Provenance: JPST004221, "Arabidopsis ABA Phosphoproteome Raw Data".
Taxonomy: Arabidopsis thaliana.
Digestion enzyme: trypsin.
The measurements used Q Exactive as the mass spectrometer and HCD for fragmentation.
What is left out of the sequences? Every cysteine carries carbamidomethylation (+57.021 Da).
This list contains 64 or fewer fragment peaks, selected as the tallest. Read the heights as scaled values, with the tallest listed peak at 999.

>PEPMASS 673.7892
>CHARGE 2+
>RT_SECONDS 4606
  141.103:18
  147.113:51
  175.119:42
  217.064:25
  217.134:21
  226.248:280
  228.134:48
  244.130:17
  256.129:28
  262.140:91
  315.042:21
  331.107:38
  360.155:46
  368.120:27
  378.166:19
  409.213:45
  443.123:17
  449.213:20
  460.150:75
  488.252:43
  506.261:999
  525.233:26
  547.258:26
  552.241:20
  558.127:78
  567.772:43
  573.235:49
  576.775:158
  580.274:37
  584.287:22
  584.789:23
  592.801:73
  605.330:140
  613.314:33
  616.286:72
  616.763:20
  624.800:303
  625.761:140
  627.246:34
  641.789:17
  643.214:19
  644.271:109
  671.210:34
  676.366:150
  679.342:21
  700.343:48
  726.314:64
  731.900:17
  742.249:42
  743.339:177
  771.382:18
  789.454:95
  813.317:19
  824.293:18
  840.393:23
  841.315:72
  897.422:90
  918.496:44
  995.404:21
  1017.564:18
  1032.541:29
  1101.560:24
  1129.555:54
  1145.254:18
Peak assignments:
147.11 y1
217.06 b2-H3PO4
244.13 y2-H2O
262.14 y2
315.04 b2
331.11 b3-H3PO4
360.16 PFD internal
409.21 y3
460.15 b4-H3PO4
488.25 y4-H2O
506.26 y4
558.13 b4
573.24 b5-H3PO4
605.33 y5
624.80 p-H3PO4++
641.79 p-CH4SO++
643.21 a5
644.27 b6-H3PO4
671.21 b5
676.37 y6
742.25 b6
743.34 b7-H3PO4
789.45 y7
813.32 a7
824.29 b7-NH3
840.39 b8-H3PO4
841.32 b7
918.50 y8
1032.54 y9
1101.56 y10-H3PO4
Match: M[Oxidation]S[Phospho]NELAVPFDK, probability 0.99
Molecular formula: C55H88N13O22PS
Precursor mass error: +1.0 ppm
Cleavages seen: 9 of 10
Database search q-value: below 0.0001
Neutral mass: 1345.564 Da
Order not shown by the fragments: M1-S2